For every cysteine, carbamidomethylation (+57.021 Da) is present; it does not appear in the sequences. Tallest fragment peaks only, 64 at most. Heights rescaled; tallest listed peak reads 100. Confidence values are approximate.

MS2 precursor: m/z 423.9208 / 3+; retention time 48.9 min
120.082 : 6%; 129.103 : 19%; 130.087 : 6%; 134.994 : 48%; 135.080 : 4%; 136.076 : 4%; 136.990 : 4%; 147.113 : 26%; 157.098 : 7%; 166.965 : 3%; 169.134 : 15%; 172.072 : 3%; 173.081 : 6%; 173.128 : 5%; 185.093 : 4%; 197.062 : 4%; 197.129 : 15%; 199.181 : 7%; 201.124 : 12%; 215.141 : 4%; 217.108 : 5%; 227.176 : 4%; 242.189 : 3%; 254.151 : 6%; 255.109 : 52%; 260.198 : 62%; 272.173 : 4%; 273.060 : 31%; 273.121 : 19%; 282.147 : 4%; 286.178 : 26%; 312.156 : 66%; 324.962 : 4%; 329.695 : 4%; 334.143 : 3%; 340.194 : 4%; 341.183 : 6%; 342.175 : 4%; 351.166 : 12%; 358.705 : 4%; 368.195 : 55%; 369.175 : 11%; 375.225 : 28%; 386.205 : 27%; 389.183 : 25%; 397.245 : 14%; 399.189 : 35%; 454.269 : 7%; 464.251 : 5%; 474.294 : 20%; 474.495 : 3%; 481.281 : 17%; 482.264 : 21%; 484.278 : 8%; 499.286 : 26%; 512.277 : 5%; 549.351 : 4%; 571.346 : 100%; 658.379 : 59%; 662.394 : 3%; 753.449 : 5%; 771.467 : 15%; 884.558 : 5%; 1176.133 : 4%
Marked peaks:
129.103,y1-H2O+
130.087,y1-NH3+
147.113,y1+
157.098,int. SP-CO
169.134,int. PV-CO
172.072,b2+
173.128,int. LS-CO
185.093,int. SP
197.129,int. PV
199.181,int. LI-CO
201.124,int. LS
215.141,int. TL
227.176,int. LI
242.189,y2-H2O+
255.109,b3-H2O+
260.198,y2+
273.121,b3+
286.178,y5++
312.156,int. PVD
329.695,y6++
368.195,b4-H2O+
369.175,b4-NH3+
375.225,y3+
386.205,b4+
397.245,int. LSPV
399.189,int. SPVD
474.294,y4+
481.281,b5-H2O+
482.264,b5-NH3+
499.286,b5+
571.346,y5+
658.379,y6+
753.449,y7-H2O+
771.467,y7+
884.558,y8+
Match: NGTLILSPVDIK
Chance of being right: 0.99
Modifications: none | Calculated monoisotopic mass: 1268.7340 Da | Error: +5.2 ppm | Share of listed intensity explained: 78% | Bonds covered: 10 of 11 | Protein's organism: Homo sapiens | Observed mass: 1268.741 Da

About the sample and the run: Sample source (organism): Homo sapiens. Enzyme used for proteolysis: trypsin. The peptide ions were fragmented by HCD.